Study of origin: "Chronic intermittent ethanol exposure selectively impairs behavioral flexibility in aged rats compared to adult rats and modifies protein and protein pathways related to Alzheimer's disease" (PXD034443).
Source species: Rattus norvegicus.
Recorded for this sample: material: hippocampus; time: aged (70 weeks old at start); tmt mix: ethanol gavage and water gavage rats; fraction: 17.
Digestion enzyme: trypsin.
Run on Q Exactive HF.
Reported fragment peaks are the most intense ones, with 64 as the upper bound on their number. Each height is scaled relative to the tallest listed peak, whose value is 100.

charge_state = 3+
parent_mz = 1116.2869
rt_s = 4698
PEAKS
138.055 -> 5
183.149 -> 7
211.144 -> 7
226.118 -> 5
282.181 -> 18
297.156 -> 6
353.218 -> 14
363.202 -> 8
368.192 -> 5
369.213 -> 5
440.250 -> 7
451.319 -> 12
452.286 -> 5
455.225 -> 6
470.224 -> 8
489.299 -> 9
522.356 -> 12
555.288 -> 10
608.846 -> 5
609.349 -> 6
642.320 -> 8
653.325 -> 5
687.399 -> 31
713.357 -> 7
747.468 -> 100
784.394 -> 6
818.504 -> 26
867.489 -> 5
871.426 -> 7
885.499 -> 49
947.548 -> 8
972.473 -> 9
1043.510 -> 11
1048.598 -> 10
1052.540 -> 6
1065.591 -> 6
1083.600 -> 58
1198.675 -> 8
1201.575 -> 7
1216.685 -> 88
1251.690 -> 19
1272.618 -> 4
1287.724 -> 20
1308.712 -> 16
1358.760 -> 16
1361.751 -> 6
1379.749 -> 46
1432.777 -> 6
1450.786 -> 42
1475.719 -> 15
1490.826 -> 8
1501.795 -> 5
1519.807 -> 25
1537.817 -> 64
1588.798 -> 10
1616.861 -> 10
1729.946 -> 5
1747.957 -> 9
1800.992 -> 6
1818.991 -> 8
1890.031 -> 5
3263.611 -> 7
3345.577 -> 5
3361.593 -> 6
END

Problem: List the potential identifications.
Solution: [+304.2071]-PSPTPTPTPAGAASPLAAVAAPATEAPQAK[+304.2071] - confident

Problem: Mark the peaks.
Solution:
183.149,int. PL-CO
211.144,int. PL
226.118,int. PQ
282.181,int. PLA
297.156,int. APQ
353.218,int. PLAA
368.192,int. APQA
369.213,int. ASPL
451.319,y1
452.286,int. PLAAV
455.225,int. PAGAAS
470.224,int. PATEA
489.299,b2
522.356,y2
608.846,y9++
609.349,y9++ isotope
687.399,b4
747.468,y4
818.504,y5
867.489,b6-H2O
885.499,b6
947.548,y6
1048.598,y7
1065.591,b8-H2O
1083.600,b8
1198.675,y9-H2O
1216.685,y9
1251.690,b10
1287.724,y10
1308.712,b11
1358.760,y11
1379.749,b12
1432.777,b13-H2O
1450.786,b13
1519.807,b14-H2O
1537.817,b14
1616.861,b15-H2O
1729.946,b16-H2O
1747.957,b16
1800.992,b17-H2O
1818.991,b17
1890.031,b18

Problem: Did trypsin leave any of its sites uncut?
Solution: The peptide contains none.

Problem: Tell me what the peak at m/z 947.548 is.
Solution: The peak at m/z 947.548 is assigned to y6, which represents the last 6 residues (EAPQAK), charge 1+.

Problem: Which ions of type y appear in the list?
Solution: y1, y2, y4, y5, y6, y7, y9, y10 and y11.